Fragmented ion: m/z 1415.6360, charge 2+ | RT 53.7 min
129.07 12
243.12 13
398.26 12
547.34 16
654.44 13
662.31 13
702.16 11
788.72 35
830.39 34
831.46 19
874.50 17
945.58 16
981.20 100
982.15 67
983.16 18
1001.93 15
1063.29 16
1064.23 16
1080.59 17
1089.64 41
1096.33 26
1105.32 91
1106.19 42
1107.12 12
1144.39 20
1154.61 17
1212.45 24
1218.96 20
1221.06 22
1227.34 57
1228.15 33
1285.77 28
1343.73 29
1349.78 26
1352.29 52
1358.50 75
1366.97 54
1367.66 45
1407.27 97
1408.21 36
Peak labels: {"y3+ +HNK": 398.26, "y6+ +REF": 830.39, "y7+ +D": 945.58, "y20++": 1227.34, "y22++ +FD": 1358.50, "b5+": 654.44, "b21++": 1285.77, "y1-H2O+": 129.07, "y2-H2O+": 243.12, "y6+ 13C": 831.46}
Leading candidate: DFDFESANAQFNKEEIDREFHNK
Confidence in the match: very likely
PTMs: none | Molecular formula: C124H176N34O43 | Monoisotopic mass: 2829.2631 Da | Error: -2.0 ppm | Explained intensity: 21% | Bond coverage: 7 of 22 | Species: Mus musculus | Observed mass: 2829.257 Da | Stretches of unproven order: F2-D3, F4-E5, S6-I16, R18-F20, N22-K23

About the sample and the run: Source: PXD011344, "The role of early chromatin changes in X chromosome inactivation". The sample was taken from Mus musculus. Recorded for this sample: strain: TX1072 female embryonic stem cell line or derived clone; material: embryonic stem cell nuclear extract; extract: anti-FLAG immunoprecipitation, on-bead digest. Proteins were proteolysed with trypsin. Run on Orbitrap Fusion, fragmented with HCD. Fragment masses are of low resolution, good to about 0.5 m/z.